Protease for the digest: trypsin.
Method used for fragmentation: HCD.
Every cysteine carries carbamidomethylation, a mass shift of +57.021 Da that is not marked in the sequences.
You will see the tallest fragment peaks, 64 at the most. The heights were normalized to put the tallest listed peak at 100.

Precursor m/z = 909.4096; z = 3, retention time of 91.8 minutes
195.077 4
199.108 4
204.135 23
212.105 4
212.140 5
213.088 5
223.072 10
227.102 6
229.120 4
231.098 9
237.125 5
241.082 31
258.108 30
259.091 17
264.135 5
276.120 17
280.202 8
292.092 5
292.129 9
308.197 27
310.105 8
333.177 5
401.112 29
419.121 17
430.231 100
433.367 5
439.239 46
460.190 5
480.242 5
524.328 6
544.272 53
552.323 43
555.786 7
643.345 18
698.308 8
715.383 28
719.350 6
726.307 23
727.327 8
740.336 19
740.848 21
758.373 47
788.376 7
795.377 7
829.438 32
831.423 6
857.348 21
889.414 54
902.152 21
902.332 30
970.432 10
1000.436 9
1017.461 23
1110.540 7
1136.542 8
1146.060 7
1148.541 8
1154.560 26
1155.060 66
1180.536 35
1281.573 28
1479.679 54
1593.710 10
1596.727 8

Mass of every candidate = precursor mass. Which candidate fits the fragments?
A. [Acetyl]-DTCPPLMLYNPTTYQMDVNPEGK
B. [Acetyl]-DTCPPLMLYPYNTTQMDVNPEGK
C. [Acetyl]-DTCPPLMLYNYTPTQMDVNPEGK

A ([Acetyl]-DTCPPLMLYNPTTYQMDVNPEGK).

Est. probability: 0.99
Fragment matches: y2 at 204.135, y3 at 333.177, y4 at 430.231, y5 at 544.272, y6 at 643.345, y7 at 758.373, y8 at 889.414, y9 at 1017.461, y10 at 1180.536, y11 at 1281.573, y13 at 1479.679, y13++ at 740.336, y14 at 1593.710, y20++ at 1154.560, b2 at 259.091, b3 at 419.121, b6 at 726.307, b7 at 857.348, b8 at 970.432, y9-NH3 at 1000.436, y20-NH3++ at 1146.060, b2-H2O at 241.082, b3-H2O at 401.112, a2 at 231.098, int(PT) at 199.108, int(NP) at 212.105, int(PE) at 227.102, int(YQ-CO) at 264.135, int(YQ) at 292.129, int(PPL) at 308.197, int(PPLM) at 439.239, int(PPLML) at 552.323, int(PPLMLY) at 715.383, y20++ M+1 at 1155.060